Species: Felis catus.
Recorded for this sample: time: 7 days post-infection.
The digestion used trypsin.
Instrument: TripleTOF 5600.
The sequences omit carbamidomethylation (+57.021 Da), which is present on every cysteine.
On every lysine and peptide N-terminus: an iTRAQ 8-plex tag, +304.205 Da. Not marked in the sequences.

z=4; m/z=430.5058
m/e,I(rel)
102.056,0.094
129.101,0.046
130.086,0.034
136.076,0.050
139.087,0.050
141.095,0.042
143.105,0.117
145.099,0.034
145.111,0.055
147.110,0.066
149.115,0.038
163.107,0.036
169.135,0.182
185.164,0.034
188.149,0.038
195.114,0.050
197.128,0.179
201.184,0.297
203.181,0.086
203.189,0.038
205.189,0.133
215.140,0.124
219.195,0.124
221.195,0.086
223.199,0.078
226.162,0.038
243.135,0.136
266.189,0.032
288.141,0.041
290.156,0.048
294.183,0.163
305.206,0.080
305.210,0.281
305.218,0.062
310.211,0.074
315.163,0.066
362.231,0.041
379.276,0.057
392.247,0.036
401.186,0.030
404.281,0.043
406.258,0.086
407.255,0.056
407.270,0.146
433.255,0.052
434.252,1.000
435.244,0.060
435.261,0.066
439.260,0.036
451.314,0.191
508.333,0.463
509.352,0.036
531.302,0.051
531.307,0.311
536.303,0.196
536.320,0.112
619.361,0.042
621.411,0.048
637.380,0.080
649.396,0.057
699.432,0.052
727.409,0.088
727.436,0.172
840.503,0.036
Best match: EPPVLELEGK (confident, 99%)
Molecular formula: C64[13C]14H131N17[15N]2O23
Precursor error: -7.8 ppm
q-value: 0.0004
Organism: Felis catus
Precursor neutral mass: 1717.994 Da
Residues whose order the peaks leave open: P3-V4, E6-L7
Assignments: {"451.314": "y1 +K", "226.162": "y1^2+", "508.333": "y2 +G", "637.380": "y3 +E", "434.252": "b1 +E", "531.307": "b2 +P", "727.436": "b4 +PV", "840.503": "b5 +L", "619.361": "y3-18", "406.258": "a1", "699.432": "a4", "310.211": "int. PVL", "536.303": "int. PPVLE", "102.056": "immonium E", "305.210": "tag ion"}